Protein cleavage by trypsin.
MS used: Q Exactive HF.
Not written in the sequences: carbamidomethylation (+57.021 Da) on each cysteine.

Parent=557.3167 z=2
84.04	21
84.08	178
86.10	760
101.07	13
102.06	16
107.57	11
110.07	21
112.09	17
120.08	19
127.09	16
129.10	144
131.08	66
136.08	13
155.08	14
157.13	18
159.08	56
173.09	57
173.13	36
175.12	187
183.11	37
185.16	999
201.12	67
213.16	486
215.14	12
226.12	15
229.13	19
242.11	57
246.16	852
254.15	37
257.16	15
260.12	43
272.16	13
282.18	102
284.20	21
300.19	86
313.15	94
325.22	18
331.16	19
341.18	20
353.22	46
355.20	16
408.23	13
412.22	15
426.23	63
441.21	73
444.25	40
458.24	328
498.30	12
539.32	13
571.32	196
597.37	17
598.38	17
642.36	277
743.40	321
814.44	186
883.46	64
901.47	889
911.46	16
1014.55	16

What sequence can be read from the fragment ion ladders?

At charge 2+, a precursor m/z of 557.3167 gives a neutral mass of 1112.619 Da.

From a start of water plus a proton (19.018), the y ions read from the C-terminal end:
y1 175.12: +156.10 = R
y2 246.16: +71.04 = A
y4 458.24: +212.08 = perhaps D + P (order unknown)
y5 571.32: +113.08 = L/I
y6 642.36: +71.04 = A
y7 743.40: +101.04 = T
y8 814.44: +71.04 = A
y9 901.47: +87.03 = S
y10 1014.55: +113.08 = L/I
Last y ion to MH+: 99.08 = V

b series, reading in from the N-terminus, initial value a proton (1.007):
b2 213.16: +212.15 = perhaps L/I + V (order unknown)
b3 300.19: +87.03 = S

So far the sequence reads VLSATAL{212.08}AR, with masses in place of the unread parts. L is written for L/I.

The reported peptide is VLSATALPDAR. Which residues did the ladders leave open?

The gap of 212.08 is PD, calculated 212.080.
The peptide's calculated mass is 1112.619 Da.

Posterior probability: 99%
Matched peaks: 175.12 (y1), 246.16 (y2), 458.24 (y4), 571.32 (y5), 642.36 (y6), 743.40 (y7), 814.44 (y8), 901.47 (y9), 1014.55 (y10), 213.16 (b2), 300.19 (b3), 229.13 (y2-NH3), 441.21 (y4-NH3), 883.46 (y9-H2O), 282.18 (b3-H2O), 353.22 (b4-H2O), 185.16 (a2), 131.08 (internal SA-CO), 155.08 (internal AT-H2O), 159.08 (internal SA), 173.09 (internal AT), 173.13 (internal LS-CO), 183.11 (internal LS-H2O), 201.12 (internal LS), 242.11 (internal SAT-H2O), 254.15 (internal LSA-H2O), 260.12 (internal SAT), 272.16 (internal LSA), 331.16 (internal SATA), 86.10 (immonium L/I), 112.09 (immonium R-NH3)